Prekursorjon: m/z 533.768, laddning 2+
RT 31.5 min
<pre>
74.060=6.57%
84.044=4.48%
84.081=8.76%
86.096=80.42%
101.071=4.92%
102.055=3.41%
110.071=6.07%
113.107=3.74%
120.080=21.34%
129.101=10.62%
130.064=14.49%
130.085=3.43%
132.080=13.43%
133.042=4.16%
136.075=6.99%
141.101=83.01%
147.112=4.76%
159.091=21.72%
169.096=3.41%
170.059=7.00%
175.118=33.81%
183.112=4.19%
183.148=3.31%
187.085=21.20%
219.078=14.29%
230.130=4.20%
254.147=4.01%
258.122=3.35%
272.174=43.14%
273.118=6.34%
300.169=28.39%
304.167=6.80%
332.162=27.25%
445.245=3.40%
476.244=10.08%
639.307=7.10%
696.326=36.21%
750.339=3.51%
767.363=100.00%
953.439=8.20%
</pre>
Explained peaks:
86.096	L/I immonium
136.075	Y immonium
159.091	W immonium
175.118	y1
258.122	int(WA)
272.174	a2
273.118	y2-NH3
300.169	b2
476.244	y4
639.307	y5
696.326	y6
750.339	y7-NH3
767.363	y7
953.439	y8
Candidates:
- LWAGYSVDR [99%]
Monoisotopic mass: 1065.5243 Da | Explained intensity: 57% | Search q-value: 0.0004 | Observed mass: 1065.521 Da | Cleavage: one end was not made by the enzyme | Order taken from the database: S6-D8

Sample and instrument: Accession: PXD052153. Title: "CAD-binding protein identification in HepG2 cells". Biological source: Homo sapiens. Digestion: trypsin. Precursors were fragmented using HCD; instrument: Q Exactive.